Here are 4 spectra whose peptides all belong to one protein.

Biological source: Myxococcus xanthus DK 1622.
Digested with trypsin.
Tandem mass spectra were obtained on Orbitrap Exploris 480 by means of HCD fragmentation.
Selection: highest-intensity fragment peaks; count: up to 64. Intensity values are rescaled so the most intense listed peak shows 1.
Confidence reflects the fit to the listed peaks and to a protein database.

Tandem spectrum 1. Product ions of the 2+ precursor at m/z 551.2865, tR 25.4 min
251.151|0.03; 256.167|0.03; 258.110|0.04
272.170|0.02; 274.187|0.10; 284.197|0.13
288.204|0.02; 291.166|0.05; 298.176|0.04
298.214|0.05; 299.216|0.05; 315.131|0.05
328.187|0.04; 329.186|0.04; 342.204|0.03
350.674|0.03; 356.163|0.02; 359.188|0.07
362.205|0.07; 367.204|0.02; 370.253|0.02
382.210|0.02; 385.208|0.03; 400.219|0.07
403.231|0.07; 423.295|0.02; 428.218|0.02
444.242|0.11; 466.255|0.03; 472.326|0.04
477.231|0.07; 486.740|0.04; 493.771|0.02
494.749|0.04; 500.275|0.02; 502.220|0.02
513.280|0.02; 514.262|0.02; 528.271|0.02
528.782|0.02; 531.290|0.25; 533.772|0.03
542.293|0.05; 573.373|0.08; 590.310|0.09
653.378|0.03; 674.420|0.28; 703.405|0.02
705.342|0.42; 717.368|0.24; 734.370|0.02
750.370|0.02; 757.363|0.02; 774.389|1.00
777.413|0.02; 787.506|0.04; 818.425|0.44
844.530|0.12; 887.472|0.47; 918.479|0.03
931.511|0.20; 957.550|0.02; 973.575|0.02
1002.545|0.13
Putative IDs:
1. DVLGWQEVR: 0.99
What each peak is: 258.110 (int(QE)) | 274.187 (y2) | 328.187 (b3) | 350.674 (y5-NH3²⁺) | 359.188 (y5²⁺) | 385.208 (b4) | 403.231 (y3) | 444.242 (y7²⁺) | 493.771 (y8²⁺) | 513.280 (y4-H2O) | 514.262 (y4-NH3) | 531.290 (y4) | 717.368 (y5) | 757.363 (y6-NH3) | 774.389 (y6) | 887.472 (y7)
Likely co-fragmented peptide: VAILDIDASGK, 2+, precursor 551.31. Ions: 284.197 (b3) | 291.166 (y3) | 362.205 (y4) | 477.231 (y5) | 705.342 (y7) | 818.425 (y8) | 931.511 (y9) | 1002.545 (y10)

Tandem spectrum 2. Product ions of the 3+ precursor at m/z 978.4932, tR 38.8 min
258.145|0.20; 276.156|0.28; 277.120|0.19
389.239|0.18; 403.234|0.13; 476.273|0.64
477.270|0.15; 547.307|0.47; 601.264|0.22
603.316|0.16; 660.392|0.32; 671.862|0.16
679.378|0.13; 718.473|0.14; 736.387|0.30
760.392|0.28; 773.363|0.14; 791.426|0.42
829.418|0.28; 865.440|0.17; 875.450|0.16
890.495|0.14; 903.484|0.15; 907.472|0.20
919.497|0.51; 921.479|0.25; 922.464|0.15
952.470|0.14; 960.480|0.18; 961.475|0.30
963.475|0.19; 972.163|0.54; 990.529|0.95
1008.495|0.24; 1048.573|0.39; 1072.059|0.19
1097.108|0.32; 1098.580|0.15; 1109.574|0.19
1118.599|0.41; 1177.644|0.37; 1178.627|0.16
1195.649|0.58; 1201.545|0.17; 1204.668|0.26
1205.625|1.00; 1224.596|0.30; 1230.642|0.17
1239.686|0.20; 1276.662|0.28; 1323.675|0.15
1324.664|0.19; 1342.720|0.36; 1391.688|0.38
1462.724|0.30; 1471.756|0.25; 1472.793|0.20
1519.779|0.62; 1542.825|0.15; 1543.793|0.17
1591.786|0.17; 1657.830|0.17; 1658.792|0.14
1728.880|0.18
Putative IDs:
1. IAGLLHLGDASFFEADASQAQMLASIEK: 0.99
What each peak is: 258.145 (y2-H2O) | 276.156 (y2) | 277.120 (int(FE)) | 389.239 (y3) | 476.273 (y4) | 547.307 (y5) | 603.316 (y11²⁺) | 660.392 (y6) | 671.862 (b13²⁺) | 718.473 (b7) | 736.387 (b14²⁺) | 791.426 (y7) | 829.418 (b16²⁺) | 919.497 (y8) | 963.475 (b19-H2O²⁺) | 990.529 (y9) | 1048.573 (b11) | 1118.599 (y10) | 1177.644 (b12-H2O) | 1195.649 (b12) | 1205.625 (y11) | 1224.596 (y23-H2O²⁺) | 1276.662 (y12) | 1342.720 (b13) | 1391.688 (y13) | 1462.724 (y14) | 1471.756 (b14) | 1542.825 (b15) | 1591.786 (y15) | 1657.830 (b16) | 1728.880 (b17)

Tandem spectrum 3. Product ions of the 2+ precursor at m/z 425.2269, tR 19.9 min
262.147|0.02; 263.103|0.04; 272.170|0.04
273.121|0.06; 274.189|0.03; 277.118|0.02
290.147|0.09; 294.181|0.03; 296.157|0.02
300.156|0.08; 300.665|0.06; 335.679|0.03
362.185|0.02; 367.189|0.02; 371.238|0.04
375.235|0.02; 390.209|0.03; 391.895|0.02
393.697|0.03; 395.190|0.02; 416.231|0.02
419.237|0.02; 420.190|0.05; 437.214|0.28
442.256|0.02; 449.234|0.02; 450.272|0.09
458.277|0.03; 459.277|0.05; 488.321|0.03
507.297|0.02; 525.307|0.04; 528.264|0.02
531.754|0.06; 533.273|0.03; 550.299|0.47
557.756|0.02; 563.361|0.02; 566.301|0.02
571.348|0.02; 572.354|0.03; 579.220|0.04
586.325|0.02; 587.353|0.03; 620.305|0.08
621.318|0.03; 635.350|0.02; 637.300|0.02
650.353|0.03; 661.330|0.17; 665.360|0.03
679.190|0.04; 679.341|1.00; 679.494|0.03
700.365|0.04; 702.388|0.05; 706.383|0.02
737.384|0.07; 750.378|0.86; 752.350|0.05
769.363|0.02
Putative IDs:
1. VAELFDR: 0.99
What each peak is: 263.103 (int(FD)) | 273.121 (y2-NH3) | 290.147 (y2) | 300.156 (b3) | 420.190 (y3-NH3) | 437.214 (y3) | 533.273 (y4-NH3) | 550.299 (y4) | 661.330 (y5-H2O) | 679.341 (y5) | 750.378 (y6)

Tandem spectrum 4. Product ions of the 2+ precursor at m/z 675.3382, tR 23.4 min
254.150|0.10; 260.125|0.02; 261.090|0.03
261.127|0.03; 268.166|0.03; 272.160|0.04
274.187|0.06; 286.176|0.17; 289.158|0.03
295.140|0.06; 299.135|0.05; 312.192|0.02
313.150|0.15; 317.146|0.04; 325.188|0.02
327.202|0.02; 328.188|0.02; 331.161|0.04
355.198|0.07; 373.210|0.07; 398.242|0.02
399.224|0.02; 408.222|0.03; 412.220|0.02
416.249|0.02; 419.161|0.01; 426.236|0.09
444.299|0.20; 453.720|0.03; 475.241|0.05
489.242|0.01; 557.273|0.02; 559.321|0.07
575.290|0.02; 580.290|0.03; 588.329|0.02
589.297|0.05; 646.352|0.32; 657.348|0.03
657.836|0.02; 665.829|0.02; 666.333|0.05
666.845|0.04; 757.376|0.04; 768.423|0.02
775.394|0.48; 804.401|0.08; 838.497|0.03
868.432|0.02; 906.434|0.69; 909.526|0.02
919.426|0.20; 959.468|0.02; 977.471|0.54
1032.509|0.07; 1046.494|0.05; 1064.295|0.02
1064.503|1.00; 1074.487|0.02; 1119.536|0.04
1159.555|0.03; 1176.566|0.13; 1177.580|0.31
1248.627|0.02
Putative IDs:
1. TALSAMESDGIVR: 0.99
What each peak is: 254.150 (int(ALS-H2O)) | 261.090 (int(ME)) | 268.166 (b3-H2O) | 272.160 (int(ALS)) | 274.187 (y2) | 286.176 (b3) | 355.198 (b4-H2O) | 373.210 (b4) | 419.161 (int(SAME)) | 426.236 (b5-H2O) | 444.299 (y4) | 453.720 (y8²⁺) | 489.242 (y9²⁺) | 557.273 (b6-H2O) | 559.321 (y5) | 575.290 (b6) | 580.290 (y11-H2O²⁺) | 589.297 (y11²⁺) | 646.352 (y6) | 666.333 (precursor-H2O²⁺) | 757.376 (y7-H2O) | 775.394 (y7) | 906.434 (y8) | 959.468 (y9-H2O) | 977.471 (y9) | 1046.494 (y10-H2O) | 1064.503 (y10) | 1177.580 (y11) | 1248.627 (y12)

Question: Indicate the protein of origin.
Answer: NAD glycohydrolase translocation F5/8 type C domain-containing protein (MXAN_2312, Q1D9Z1).

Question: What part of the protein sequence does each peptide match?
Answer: DVLGWQEVR (137-145), VAELFDR (271-277), TALSAMESDGIVR (310-322), IAGLLHLGDASFFEADASQAQMLASIEK (323-350).

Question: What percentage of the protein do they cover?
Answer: 57/508 residues (11%).